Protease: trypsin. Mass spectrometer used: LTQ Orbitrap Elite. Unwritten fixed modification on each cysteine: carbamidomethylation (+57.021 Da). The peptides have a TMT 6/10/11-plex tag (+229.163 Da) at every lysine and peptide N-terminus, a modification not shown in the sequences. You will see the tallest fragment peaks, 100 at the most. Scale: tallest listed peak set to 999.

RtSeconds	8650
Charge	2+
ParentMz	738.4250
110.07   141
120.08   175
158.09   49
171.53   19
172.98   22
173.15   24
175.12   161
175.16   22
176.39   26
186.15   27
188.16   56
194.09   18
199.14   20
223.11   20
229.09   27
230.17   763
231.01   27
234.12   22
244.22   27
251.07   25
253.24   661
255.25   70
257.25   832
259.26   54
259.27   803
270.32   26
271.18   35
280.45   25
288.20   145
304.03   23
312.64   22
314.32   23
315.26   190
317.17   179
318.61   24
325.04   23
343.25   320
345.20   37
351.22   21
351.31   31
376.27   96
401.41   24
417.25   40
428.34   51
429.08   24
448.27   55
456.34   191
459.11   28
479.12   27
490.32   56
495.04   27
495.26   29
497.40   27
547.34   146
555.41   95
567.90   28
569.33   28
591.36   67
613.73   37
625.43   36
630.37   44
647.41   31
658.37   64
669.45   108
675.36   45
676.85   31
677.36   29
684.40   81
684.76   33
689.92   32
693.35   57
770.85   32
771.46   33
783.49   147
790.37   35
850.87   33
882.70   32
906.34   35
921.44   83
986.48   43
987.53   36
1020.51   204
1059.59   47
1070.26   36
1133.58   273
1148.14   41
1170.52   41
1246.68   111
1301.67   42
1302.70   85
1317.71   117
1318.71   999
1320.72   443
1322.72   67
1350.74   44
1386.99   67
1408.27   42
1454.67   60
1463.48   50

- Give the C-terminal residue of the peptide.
  That is arginine (R).

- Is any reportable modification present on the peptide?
  No, nothing to report.

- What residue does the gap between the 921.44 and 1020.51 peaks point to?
  Measured gap 99.07 versus residue mass 99.07: a match to valine (V).

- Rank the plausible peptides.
  LIVNNFEEIR (confident, 99%)

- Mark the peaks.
  175.12 y1, 288.20 y2, 417.25 y3, 693.35 y5, 921.44 y7, 1020.51 y8, 1133.58 y9, 343.25 b1, 456.34 b2, 555.41 b3, 669.45 b4, 783.49 b5, 1059.59 b7, 158.09 y1-NH3, 271.18 y2-NH3, 790.37 y6-NH3, 315.26 a1, 428.34 a2, 120.08 imm F, 230.17 cleaved tag